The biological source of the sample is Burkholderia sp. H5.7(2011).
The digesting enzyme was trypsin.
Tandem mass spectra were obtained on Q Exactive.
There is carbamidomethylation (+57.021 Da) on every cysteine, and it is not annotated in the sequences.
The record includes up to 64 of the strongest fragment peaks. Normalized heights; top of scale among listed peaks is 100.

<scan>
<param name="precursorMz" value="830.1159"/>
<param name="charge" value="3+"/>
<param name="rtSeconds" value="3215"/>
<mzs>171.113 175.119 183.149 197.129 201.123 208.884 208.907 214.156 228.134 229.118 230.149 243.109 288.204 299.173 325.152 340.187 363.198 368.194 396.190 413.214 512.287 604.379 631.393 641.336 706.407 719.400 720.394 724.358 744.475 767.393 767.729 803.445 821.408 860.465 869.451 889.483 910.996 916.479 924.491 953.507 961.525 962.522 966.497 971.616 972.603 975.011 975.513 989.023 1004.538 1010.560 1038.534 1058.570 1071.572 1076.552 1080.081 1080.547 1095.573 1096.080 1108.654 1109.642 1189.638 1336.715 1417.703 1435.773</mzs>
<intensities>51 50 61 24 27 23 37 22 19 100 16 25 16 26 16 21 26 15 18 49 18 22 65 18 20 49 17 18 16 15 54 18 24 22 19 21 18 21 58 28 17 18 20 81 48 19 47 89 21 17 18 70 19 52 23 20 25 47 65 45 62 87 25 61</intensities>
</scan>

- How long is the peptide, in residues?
  Peptide length = 22 residues.

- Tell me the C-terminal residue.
  It is arginine (R).

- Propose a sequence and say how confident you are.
  AVQNVEQNGIVFLDEIDKITSR
Reliability: high
Competing matches: none

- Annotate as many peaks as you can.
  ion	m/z
y(17)++	989.023
y(11)	1336.715
y(10)	1189.638
y(12)	1435.773
y(16)++	924.491
y(9)	1076.552
b(2)	171.113
y(1)	175.119
b(4)	413.214
y(6)	719.400
y(19)++ isotope	1096.080
b(3)	299.173
y(3)	363.198
y(19)++	1095.573
y(5)	604.379
y(15)++	860.465
y(18)++	1038.534
b(5)	512.287
y(14)++	803.445
b(4)-NH3	396.190
y(8) isotope	962.522
b(6)	641.336
y(8)	961.525

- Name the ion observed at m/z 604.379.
  At m/z 604.379: y(5), corresponding to the last 5 residues (KITSR), charge 1+.